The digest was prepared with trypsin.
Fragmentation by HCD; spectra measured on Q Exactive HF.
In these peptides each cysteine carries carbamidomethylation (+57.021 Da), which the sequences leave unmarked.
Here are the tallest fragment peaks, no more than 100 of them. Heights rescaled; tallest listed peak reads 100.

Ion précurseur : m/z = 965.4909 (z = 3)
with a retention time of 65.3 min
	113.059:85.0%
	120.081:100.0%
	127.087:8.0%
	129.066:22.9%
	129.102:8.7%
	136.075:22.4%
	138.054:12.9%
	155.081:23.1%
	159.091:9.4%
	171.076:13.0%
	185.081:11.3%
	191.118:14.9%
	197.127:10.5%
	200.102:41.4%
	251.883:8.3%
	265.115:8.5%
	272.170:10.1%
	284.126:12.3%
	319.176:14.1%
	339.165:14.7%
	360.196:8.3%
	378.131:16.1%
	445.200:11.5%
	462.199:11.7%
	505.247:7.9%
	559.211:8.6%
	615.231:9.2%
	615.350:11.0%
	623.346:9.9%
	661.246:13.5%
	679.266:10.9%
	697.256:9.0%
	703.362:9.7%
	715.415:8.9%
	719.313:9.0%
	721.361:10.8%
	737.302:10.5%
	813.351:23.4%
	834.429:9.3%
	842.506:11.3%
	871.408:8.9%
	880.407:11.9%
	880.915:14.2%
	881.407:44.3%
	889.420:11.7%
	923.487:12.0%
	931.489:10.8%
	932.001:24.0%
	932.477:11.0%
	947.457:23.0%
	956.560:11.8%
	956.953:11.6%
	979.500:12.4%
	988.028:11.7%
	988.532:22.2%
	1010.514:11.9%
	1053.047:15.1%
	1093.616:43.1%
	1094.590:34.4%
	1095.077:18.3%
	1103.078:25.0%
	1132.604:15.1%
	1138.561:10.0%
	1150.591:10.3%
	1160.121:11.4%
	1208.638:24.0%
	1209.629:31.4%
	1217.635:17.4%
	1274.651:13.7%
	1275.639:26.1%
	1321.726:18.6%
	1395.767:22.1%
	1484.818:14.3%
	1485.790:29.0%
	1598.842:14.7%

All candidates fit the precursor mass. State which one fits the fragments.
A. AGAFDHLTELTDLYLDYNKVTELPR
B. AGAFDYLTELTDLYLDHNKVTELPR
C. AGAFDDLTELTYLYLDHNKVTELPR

The peptide is AGAFDDLTELTYLYLDHNKVTELPR (C). Counting the matched b and y ions gives 8 for A, 11 for B and 14 for C.

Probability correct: 0.99
Fragment matches: [(272.17, "y2"), (615.35, "y5"), (842.51, "y7"), (956.56, "y8"), (1093.62, "y9"), (1208.64, "y10"), (1321.73, "y11"), (931.49, "y15²⁺"), (988.03, "y16²⁺"), (1103.08, "y18²⁺"), (1274.65, "y21²⁺"), (129.07, "b2"), (200.10, "b3"), (462.20, "b5"), (559.21, "b6-H2O"), (378.13, "internal FDD"), (120.08, "Imm-F"), (136.08, "Imm-Y"), (988.53, "y16²⁺+i")]